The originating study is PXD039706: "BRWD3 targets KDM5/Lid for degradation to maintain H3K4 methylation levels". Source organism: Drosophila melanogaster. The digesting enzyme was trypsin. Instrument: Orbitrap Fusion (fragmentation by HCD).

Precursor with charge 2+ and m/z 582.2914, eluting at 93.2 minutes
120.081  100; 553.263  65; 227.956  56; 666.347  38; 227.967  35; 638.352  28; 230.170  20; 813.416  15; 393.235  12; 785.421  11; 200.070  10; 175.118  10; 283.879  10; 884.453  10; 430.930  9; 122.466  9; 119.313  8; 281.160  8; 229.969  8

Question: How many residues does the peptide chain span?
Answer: 7 amino acid residues.

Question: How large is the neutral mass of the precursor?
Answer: 1162.568 Da, which is the difference m/z − 1.00728 multiplied by 2.

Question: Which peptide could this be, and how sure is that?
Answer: {"(tmt)-YC(cam)IFANF": "95%"}

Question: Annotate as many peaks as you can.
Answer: 120.08 is Imm-F | 230.17 is cleaved tag | 393.24 is b1 | 553.26 is b2 | 638.35 is a3 | 666.35 is b3 | 785.42 is a4 | 813.42 is b4 | 884.45 is b5

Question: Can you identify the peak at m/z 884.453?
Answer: That peak, m/z 884.453, is b5: the first 5 residues (YCIFA), charge 1+.

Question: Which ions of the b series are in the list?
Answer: b1, b2, b3, b4 and b5.